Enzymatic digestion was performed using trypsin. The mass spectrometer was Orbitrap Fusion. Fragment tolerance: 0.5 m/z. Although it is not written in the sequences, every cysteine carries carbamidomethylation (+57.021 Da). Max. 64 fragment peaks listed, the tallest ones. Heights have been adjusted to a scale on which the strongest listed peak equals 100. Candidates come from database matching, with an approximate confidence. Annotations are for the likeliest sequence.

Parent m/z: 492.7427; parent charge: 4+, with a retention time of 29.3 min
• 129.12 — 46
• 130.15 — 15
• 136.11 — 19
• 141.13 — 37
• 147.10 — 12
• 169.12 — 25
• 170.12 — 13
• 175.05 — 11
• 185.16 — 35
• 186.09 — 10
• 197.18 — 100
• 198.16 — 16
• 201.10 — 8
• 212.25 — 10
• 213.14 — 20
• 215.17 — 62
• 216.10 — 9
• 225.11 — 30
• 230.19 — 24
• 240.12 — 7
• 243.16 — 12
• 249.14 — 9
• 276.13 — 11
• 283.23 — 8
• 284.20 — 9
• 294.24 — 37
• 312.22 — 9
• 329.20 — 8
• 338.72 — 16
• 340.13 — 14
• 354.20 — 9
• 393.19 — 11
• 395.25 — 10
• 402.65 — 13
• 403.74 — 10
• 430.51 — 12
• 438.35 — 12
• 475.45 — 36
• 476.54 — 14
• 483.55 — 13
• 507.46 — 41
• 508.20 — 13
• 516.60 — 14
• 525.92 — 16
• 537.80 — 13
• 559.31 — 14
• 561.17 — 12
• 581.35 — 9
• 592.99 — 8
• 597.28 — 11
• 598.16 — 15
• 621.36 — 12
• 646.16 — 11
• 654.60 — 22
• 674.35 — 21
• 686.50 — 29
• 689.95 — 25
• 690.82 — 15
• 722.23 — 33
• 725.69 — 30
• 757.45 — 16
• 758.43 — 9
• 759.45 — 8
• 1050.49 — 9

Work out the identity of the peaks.
197.18 is y3++; 215.17 is a2; 129.12 is y1-H2O; 507.46 is y8++; 294.24 is y2; 722.23 is y12++; 225.11 is b2-H2O; 686.50 is y11++; 757.45 is y13++; 338.72 is y8+++; 340.13 is b3-H2O; 508.20 is b5-H2O; 537.80 is y14+++; 243.16 is b2; 147.10 is y1; 393.19 is y3; 597.28 is b6; 276.13 is y2-H2O

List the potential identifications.
EIDPAANEDVRVEHVM(ox)K (99%)

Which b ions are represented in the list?
b2 and b6.

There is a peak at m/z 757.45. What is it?
At m/z 757.45 the ion is y13++, which denotes the last 13 residues (AANEDVRVEHVMK), charge 2+.

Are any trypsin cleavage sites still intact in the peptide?
The chain stayed uncut after R11, which makes 1.

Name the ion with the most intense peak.
m/z 197.18: y3++, the last 3 residues (VMK), charge 2+.